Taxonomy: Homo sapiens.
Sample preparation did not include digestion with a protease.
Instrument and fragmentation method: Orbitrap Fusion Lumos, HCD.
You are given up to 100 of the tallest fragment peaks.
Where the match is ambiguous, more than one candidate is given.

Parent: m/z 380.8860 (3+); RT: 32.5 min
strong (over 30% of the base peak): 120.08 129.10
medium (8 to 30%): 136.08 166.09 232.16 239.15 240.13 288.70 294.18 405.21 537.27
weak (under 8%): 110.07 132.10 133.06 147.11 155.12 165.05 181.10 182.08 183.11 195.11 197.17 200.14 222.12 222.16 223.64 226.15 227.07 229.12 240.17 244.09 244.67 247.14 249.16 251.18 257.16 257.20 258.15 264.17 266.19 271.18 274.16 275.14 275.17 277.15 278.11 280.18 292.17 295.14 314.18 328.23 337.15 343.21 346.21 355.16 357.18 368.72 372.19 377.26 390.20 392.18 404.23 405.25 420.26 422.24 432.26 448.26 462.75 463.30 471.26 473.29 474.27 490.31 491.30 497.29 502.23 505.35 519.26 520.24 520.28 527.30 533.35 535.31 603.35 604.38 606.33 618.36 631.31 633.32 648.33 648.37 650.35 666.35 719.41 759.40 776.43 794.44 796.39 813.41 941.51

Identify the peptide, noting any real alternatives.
{"AKKYIDQKF": 0.99}

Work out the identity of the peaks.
{"F immonium": 120.08, "Y immonium": 136.08, "y1": 166.09, "b2-NH3": 183.11, "b2": 200.14, "y2-NH3": 277.15, "y2": 294.18, "b3": 328.23, "internal IDQ": 357.18, "internal DQK": 372.19, "internal YID": 392.18, "y3-H2O": 404.23, "y3-NH3": 405.21, "internal KYI": 405.25, "internal KKY": 420.26, "y3": 422.24, "y7-NH3++": 462.75, "a4": 463.30, "y7++": 471.26, "b4-H2O": 473.29, "b4-NH3": 474.27, "b4": 491.30, "y4-H2O": 519.26, "y4-NH3": 520.24, "internal KYID": 520.28, "internal KKYI": 533.35, "y8++": 535.31, "y4": 537.27, "b5": 604.38, "y5-NH3": 633.32, "y5": 650.35, "b6": 719.41, "y6-NH3": 796.39, "y6": 813.41, "y7": 941.51}

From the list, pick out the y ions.
y1, y2, y3, y4, y5, y6, y7 and y8.